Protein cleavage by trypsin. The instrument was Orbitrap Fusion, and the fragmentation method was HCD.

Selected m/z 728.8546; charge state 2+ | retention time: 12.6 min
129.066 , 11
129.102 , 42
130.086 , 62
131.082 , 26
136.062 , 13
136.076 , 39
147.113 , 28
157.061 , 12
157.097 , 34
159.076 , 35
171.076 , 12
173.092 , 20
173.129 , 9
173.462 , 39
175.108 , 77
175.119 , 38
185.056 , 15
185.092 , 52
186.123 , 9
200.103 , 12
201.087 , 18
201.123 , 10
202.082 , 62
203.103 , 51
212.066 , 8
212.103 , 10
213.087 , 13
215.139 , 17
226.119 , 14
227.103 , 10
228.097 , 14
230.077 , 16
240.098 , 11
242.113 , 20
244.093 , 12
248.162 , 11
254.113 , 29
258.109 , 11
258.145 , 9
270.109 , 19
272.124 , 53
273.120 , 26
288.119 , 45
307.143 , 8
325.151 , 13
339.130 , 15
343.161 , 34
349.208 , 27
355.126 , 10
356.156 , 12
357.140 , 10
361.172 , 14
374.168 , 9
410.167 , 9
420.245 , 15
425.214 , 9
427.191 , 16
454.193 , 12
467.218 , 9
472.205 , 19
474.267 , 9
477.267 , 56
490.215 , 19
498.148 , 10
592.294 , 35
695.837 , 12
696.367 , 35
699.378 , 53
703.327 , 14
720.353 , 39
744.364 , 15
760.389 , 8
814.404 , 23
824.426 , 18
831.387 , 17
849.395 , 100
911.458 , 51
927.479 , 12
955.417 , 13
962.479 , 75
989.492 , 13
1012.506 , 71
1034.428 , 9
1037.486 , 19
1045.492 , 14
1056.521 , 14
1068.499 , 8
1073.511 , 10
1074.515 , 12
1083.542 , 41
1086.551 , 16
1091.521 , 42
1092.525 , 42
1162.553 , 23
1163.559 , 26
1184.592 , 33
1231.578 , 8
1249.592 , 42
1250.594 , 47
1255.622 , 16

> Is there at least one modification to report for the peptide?
No, none to report.

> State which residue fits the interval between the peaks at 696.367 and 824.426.
The spacing comes out at 128.059. That corresponds to glutamine (Q), residue mass 128.059.

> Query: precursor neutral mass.
The expression (m/z − 1.00728) × 2 evaluates to 1455.695 Da.

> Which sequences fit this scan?
SNATATSQGTYTVR
Assignment confidence: 99%
Not ruled out: nothing close

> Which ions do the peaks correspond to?
175.119 y1+; 696.367 y6+; 824.426 y7+; 911.458 y8+; 1012.506 y9+; 1083.542 y10+; 1184.592 y11+; 1255.622 y12+; 202.082 b2+; 273.120 b3+; 374.168 b4+; 185.056 b2-NH3+; 356.156 b4-H2O+; 357.140 b4-NH3+; 427.191 b5-H2O+; 361.172 TATS internal; 136.076 immonium Y